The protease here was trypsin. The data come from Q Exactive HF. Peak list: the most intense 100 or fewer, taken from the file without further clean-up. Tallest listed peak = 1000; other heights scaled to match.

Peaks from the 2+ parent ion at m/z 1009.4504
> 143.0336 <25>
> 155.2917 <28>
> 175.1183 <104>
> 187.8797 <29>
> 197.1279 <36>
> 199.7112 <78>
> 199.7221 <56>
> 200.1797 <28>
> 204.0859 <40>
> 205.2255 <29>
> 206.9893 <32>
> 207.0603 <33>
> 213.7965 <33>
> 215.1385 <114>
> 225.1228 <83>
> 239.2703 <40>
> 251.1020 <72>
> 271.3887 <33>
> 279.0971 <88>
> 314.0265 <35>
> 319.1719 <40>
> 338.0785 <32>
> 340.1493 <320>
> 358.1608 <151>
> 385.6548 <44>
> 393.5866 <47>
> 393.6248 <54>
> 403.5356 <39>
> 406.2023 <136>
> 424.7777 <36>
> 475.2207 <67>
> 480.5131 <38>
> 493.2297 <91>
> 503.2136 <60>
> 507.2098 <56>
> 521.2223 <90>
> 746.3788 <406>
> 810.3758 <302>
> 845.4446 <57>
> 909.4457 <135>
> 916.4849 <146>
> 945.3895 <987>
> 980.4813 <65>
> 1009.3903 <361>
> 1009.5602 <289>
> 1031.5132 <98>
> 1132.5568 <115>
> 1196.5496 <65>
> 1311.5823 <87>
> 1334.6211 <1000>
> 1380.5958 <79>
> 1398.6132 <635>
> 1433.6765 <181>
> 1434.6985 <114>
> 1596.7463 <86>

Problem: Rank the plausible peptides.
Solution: EIDYVSDTDAVGTM[Oxidation]VSSGR, 0.99

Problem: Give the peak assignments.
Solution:
175.1183 y1 +R
319.1719 y3 +SG
406.2023 y4 +S
810.3758 y8
909.4457 y9 +V
980.4813 y10 +A
1196.5496 y12 +TD
1311.5823 y13 +D
1398.6132 y14 +S
358.1608 b3 +EID
521.2223 b4 +Y
746.3788 y8-CH4SO
845.4446 y9-CH4SO
916.4849 y10-CH4SO
1031.5132 y11-CH4SO
1132.5568 y12-CH4SO
1334.6211 y14-CH4SO
1380.5958 y14-H2O
1433.6765 y15-CH4SO
1596.7463 y16-CH4SO
225.1228 b2-H2O
340.1493 b3-H2O
503.2136 b4-H2O
215.1385 a2
493.2297 a4

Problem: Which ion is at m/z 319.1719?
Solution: The ion observed at m/z 319.1719 is y3. It represents the last 3 residues (SGR), charge 1+.

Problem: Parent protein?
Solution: Transforming growth factor-beta-induced protein ig-h3 (A0A3Q0KT37), residues 141 to 159.

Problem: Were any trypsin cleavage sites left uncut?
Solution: It has none.

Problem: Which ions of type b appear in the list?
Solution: b3 and b4.